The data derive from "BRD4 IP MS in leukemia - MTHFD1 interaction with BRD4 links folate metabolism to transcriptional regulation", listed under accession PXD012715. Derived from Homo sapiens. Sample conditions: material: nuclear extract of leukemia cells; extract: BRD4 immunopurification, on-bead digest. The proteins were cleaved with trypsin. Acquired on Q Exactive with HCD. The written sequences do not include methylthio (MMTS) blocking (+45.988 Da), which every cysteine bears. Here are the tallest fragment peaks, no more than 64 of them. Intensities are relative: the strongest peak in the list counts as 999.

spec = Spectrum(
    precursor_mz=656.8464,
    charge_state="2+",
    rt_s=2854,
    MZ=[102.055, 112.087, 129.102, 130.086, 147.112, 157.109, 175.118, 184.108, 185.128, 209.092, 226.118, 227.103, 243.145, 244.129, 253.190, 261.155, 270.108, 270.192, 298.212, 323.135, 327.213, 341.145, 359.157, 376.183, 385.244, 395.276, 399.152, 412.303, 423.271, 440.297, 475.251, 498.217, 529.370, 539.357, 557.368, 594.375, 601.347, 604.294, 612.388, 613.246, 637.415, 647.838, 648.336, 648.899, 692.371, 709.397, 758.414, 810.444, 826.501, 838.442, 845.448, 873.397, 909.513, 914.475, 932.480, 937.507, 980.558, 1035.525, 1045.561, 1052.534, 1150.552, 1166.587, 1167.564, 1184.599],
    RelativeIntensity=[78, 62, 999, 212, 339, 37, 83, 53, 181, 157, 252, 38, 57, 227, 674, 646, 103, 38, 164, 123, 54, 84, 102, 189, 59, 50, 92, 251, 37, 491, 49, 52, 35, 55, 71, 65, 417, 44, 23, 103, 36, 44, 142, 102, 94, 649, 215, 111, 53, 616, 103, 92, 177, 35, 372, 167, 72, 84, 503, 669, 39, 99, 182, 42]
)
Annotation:
- y1 +K, 147.11
- y2 +N, 261.16
- y3 +D, 376.18
- y4 +V, 475.25
- y5 +E, 604.29
- y8 +PGD, 873.40
- b2 +RL, 270.19
- b3 +G, 327.21
- b4 +L, 440.30
- b6 +PG, 594.38
- b7 +D, 709.40
- b8 +E, 838.44
- b9 +V, 937.51
- b10 +D, 1052.53
- b11 +N, 1166.59
- y1-H2O, 129.10
- y1-NH3, 130.09
- y2-H2O, 243.15
- y2-NH3, 244.13
- y3-NH3, 359.16
- b4-NH3, 423.27
- b7-NH3, 692.37
- a4, 412.30
- a8, 810.44
- a9, 909.51
- precursor-H2O(2+), 647.84
- precursor-NH3(2+), 648.34
- int(PGD), 270.11
- int(PGDE), 399.15
- int(PGDEV), 498.22
- int(PGDEVD), 613.25
- Imm-E, 102.06
- Imm-R-NH3, 112.09
Peptide candidates:
1. RLGLPGDEVDNK	99%
Precursor mass error: -0.0 ppm | Matched intensity: 62% | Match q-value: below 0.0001 | Taxon: Homo sapiens | Observed mass: 1311.678 Da | Residues whose order the peaks leave open: R1-L2, P5-G6